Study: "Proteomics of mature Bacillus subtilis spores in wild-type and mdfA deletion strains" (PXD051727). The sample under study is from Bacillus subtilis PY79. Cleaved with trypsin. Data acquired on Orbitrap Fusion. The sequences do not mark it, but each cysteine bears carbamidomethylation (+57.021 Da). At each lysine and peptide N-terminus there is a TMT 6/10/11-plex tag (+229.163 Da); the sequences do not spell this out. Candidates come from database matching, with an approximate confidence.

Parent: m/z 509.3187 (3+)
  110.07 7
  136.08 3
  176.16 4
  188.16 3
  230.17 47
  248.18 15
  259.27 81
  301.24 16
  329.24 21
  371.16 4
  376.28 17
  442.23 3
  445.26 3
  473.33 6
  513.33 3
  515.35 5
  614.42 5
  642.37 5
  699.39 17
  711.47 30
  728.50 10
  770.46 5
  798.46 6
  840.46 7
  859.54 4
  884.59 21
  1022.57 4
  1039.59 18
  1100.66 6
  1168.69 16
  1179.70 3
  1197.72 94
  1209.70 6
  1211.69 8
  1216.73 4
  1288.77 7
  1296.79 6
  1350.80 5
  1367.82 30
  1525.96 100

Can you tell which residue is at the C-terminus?
Lysine (K)

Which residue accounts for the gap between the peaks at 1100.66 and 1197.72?
Peak-to-peak difference 97.06; matches proline (P), residue mass 97.05.

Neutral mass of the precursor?
1524.934 Da, calculated as (m/z − 1.00728) × 3.

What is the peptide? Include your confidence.
* VPSEGVPVRK	99%

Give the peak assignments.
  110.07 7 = ?
  136.08 3 = ?
  176.16 4 = ?
  188.16 3 = ?
  230.17 47 = whole tag
  248.18 15 = ?
  259.27 81 = ?
  301.24 16 = a1
  329.24 21 = b1
  371.16 4 = internal-PSEG
  376.28 17 = y1
  442.23 3 = ?
  445.26 3 = ?
  473.33 6 = ?
  513.33 3 = b3
  515.35 5 = y2-NH3
  614.42 5 = y3-NH3
  642.37 5 = b4
  699.39 17 = b5
  711.47 30 = y4-NH3
  728.50 10 = y4
  770.46 5 = a6
  798.46 6 = b6
  840.46 7 = ?
  859.54 4 = ?
  884.59 21 = y6
  1022.57 4 = ?
  1039.59 18 = ?
  1100.66 6 = y8
  1168.69 16 = ?
  1179.70 3 = ?
  1197.72 94 = y9
  1209.70 6 = ?
  1211.69 8 = ?
  1216.73 4 = ?
  1288.77 7 = ?
  1296.79 6 = ?
  1350.80 5 = ?
  1367.82 30 = ?
  1525.96 100 = prec

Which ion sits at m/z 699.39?
m/z 699.39, ion b5, the first 5 residues (VPSEG), charge 1+.

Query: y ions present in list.
y1, y4, y6, y8 and y9.

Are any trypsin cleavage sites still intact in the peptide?
Yes: after R9 (1 in all).